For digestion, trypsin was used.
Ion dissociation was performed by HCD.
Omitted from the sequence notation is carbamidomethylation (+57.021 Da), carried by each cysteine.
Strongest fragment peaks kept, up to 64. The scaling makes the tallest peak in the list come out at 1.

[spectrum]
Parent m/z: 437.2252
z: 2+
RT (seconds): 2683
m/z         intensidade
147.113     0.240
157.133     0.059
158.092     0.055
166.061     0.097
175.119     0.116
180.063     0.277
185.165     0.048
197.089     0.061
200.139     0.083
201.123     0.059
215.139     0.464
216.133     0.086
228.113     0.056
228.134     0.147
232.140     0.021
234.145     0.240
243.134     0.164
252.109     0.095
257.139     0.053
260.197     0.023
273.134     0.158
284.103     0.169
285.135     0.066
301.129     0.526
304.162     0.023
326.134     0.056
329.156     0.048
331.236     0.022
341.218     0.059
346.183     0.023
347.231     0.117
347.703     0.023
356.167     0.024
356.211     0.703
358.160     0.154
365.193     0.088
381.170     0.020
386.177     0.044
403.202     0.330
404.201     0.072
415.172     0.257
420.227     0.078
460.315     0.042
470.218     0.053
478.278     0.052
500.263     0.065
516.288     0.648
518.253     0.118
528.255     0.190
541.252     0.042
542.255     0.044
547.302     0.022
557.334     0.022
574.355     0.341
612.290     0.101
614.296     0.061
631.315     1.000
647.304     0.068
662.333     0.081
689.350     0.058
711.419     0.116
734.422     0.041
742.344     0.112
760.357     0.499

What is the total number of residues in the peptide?
8 residues.

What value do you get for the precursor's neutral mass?
872.436 Da, the result of (m/z minus 1.00728) times 2.

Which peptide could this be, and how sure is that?
IEDLGNGR - 0.99

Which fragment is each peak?
175.12 y(1), 232.14 y(2), 346.18 y(3), 403.20 y(4), 516.29 y(5), 631.32 y(6), 760.36 y(7), 243.13 b(2), 358.16 b(3), 158.09 y(1)-NH3, 329.16 y(3)-NH3, 386.18 y(4)-NH3, 742.34 y(7)-H2O, 215.14 a(2)
Looks chimeric with: HFNAAALK, 2+, precursor 436.24. Ions: 147.11 y(1), 260.20 y(2), 285.14 b(2), 331.24 y(3), 470.22 b(4), 541.25 b(5), 612.29 b(6), 734.42 y(7)